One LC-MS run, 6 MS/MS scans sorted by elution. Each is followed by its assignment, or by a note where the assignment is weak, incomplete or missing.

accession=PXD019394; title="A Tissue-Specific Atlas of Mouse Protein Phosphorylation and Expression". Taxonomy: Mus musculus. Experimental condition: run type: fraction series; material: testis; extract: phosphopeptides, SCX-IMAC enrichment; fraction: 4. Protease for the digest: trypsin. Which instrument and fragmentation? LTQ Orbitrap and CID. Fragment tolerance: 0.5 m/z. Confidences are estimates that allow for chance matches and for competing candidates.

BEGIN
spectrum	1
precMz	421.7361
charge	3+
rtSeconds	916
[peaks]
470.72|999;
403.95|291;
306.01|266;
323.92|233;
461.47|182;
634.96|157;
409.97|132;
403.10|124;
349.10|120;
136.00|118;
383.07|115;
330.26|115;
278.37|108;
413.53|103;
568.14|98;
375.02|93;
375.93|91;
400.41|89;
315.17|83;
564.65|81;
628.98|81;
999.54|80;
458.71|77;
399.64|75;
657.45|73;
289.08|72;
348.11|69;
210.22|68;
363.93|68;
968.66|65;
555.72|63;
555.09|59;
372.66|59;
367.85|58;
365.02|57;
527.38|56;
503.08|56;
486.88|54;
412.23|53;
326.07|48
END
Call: no reliable match
Precursor neutral mass: 1262.186 Da

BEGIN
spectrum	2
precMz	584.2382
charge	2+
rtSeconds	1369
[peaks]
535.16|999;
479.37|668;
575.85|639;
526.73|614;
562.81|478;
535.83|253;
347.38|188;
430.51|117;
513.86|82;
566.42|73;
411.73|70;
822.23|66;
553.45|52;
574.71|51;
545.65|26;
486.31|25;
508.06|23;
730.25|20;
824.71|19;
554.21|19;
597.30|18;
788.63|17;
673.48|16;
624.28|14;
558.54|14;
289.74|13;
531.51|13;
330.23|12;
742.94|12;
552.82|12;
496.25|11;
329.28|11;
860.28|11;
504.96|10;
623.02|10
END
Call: ESEPTAGS(ph)PGR, 45%
Precursor neutral mass: 1166.462 Da
Peaks accounted for: {"p-98^2": 535.16, "y8^2": 411.73, "y5": 553.45}

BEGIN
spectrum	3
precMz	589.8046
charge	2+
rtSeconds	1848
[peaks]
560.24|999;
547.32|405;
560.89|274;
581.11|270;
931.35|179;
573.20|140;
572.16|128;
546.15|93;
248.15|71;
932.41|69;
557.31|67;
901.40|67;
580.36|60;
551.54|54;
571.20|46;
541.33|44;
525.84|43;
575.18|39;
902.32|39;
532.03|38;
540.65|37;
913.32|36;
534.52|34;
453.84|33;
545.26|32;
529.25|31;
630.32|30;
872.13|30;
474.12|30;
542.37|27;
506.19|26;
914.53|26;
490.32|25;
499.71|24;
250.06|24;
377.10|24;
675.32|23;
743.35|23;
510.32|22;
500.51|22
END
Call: none found
Precursor neutral mass: 1177.595 Da

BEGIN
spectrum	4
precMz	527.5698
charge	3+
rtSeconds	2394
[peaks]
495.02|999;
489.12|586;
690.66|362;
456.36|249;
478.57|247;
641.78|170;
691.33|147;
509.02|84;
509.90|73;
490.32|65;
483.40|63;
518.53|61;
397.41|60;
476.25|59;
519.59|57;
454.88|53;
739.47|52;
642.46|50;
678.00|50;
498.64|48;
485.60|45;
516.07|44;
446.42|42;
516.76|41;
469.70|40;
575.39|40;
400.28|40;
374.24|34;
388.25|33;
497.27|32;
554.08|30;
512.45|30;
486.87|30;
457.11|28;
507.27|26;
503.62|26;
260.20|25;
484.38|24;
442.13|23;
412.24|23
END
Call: TVS(ph)RSS(ph)LDVSELK, 40%; else TVSRS(ph)S(ph)LDVSELK, 25%; else TVS(ph)RS(ph)SLDVSELK, 10%
The site of the modification is ambiguous.
Precursor neutral mass: 1579.688 Da
Peaks accounted for for the leading candidate: {"p-98^3": 495.02, "y11^2": 690.66, "y11-98^2": 641.78, "b7-98^2": 397.41, "y4": 476.25, "b8-98^2": 454.88, "y5": 575.39, "y2": 260.20}

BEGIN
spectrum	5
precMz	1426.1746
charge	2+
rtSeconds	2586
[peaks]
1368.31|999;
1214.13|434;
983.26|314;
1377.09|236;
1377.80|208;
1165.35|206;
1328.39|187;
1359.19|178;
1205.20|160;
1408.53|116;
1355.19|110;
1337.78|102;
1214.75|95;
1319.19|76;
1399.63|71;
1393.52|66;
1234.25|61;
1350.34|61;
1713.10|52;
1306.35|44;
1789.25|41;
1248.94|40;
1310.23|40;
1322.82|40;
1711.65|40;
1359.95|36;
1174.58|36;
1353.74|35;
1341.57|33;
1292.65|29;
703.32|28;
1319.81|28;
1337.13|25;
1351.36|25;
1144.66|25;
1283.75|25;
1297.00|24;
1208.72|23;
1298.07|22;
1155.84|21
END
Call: AVSS(ph)PPTS(ph)PRPGSAATISSSASNIVPPR, 65%; else AVS(ph)SPPTS(ph)PRPGSAATISSSASNIVPPR, 5%
The site of the modification is ambiguous.
Precursor neutral mass: 2850.335 Da
Peaks accounted for for the leading candidate: {"y24^2": 1214.13, "y20^2": 983.26, "p-98^2": 1377.09, "y23^2 or y24-98^2": 1165.35, "y13": 1328.39, "y24-18^2": 1205.20, "y14": 1399.63, "y18": 1711.65}

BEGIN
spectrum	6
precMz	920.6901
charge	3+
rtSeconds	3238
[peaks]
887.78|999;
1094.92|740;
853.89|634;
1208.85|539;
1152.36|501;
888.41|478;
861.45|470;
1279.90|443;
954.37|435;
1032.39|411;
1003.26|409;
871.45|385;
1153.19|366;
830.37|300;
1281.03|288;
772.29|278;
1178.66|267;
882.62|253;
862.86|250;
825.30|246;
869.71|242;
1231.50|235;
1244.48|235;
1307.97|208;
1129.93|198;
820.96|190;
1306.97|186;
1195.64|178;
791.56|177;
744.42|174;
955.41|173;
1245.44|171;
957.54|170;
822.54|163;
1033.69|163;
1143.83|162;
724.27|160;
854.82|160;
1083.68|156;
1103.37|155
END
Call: no reliable match
Precursor neutral mass: 2759.048 Da